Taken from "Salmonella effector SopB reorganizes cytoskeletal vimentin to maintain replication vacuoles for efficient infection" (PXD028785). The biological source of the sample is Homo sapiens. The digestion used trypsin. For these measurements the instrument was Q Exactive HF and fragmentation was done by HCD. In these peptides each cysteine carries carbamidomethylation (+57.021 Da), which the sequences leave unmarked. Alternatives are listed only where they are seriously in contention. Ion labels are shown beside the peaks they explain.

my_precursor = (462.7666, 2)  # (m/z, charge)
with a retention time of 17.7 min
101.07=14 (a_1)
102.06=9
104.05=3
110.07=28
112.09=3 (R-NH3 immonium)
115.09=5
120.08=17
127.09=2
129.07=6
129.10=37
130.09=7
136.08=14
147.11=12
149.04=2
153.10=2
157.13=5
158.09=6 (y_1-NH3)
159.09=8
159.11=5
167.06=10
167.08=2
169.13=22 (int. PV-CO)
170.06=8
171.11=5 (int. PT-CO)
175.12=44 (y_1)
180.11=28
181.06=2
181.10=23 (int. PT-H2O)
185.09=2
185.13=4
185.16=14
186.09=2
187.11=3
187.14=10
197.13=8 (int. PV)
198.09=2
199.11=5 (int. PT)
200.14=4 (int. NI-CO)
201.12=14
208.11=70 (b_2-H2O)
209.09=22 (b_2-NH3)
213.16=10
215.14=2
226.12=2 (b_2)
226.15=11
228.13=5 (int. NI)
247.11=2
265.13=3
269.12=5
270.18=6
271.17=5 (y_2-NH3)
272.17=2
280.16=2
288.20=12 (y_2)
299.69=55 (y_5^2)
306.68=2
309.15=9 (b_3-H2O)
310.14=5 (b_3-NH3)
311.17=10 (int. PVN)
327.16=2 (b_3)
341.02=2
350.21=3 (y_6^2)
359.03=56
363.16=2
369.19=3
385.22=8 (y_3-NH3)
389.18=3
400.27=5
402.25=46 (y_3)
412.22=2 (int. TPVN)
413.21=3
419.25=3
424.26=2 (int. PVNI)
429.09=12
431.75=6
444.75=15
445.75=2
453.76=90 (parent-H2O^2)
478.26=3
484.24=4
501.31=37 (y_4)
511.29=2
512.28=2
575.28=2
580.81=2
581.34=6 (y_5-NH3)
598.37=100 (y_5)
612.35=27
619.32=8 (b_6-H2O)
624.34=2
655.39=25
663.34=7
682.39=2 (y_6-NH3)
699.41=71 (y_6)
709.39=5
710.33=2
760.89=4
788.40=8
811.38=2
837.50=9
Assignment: QPTPVNIR (almost certain)
Formula: C40H69N13O12
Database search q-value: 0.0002
Source protein: Chromatin target of PRMT1 protein (CHTOP, Q9Y3Y2)
Location: 31-38
Species: Homo sapiens
Precursor neutral mass: 923.519 Da